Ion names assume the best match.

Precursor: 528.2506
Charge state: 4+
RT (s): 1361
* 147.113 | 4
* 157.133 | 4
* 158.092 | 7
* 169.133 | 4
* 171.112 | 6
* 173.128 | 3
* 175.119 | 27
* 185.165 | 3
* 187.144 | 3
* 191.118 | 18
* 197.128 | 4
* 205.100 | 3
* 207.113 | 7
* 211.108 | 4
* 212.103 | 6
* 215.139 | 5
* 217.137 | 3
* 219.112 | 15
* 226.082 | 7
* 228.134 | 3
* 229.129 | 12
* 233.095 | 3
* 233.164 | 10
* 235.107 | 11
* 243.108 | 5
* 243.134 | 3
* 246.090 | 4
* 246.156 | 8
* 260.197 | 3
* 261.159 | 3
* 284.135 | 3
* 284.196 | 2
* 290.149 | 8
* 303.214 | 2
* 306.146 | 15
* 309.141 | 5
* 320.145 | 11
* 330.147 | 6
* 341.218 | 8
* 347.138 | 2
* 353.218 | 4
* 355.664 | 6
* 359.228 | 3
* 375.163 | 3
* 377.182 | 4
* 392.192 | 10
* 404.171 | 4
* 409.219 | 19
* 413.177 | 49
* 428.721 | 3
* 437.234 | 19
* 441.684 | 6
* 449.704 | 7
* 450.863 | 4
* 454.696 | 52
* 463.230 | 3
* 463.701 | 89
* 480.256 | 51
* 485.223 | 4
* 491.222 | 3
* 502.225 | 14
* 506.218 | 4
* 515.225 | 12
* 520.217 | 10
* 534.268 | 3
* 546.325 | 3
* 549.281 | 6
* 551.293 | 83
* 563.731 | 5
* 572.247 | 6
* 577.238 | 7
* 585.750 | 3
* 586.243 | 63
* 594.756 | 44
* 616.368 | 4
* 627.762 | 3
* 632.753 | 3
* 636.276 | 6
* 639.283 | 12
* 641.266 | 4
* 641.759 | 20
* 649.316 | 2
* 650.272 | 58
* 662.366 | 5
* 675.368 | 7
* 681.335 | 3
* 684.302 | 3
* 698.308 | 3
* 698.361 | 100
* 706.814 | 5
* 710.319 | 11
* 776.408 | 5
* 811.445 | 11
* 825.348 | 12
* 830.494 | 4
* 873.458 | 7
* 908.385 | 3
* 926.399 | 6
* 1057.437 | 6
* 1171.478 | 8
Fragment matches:
- y6, 698.361
- b8^2, 463.701
- y5, 551.293
- b10^2, 586.243
- b11^2, 650.272
- b8-H2O^2, 454.696
- y4, 480.256
- b7^2, 413.177
- y1, 175.119
- b11-NH3^2, 641.759
- y3, 409.219
- int. FA-CO, 191.118
- int. FA, 219.112
- int. AAY, 306.146
- b4, 502.225
- b5, 639.283
- y2-NH3, 229.129
- b7, 825.348
- b6, 710.319
- b5^2, 320.145
- int. AY, 235.107
- y7, 811.445
- int. LF-CO, 233.164
- b9-H2O^2, 520.217
- y3-NH3, 392.192
- y2, 246.156
- int. FAA, 290.149
- b10, 1171.478
- b10-H2O^2, 577.238
- y1-NH3, 158.092
- int. AY-CO, 207.113
- b8, 926.399
- b9, 1057.437
- b6^2, 355.664
- int. NQ, 243.108
- b12^2, 706.814
- b7-H2O^2, 404.171
- b11-H2O^2, 641.266
- int. AAYA, 377.182
- int. MN, 246.090
- int. TM-CO, 205.100
- int. LF, 261.159
- y6-NH3, 681.335
- y5-NH3, 534.268
- y4-NH3, 463.230
- b8-H2O, 908.385
- int. TM, 233.095
- int. TMN, 347.138
Peptide call: TREDHADTMNQLFAAYAR
Certainty: 0.99
Chemical formula: C89H136N28O30S; Mass error: +1.7 ppm; Matched intensity: 76%; Cleavages seen: 14 of 17; Order not shown by the fragments: T1-D4

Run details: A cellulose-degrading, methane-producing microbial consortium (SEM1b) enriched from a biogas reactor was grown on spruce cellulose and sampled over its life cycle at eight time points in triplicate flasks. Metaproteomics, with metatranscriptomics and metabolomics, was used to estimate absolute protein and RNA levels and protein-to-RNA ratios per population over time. Experimental condition: organism: SEM1b microbial consortium (Ruminiclostridium thermocellum, Coprothermobacter proteolyticus, Methanothermobacter thermautotrophicus and others); material: cells from culture; medium: spruce cellulose medium; time: 13 h. The sample was digested using trypsin. Fragmentation was carried out by HCD, with Q Exactive as the instrument.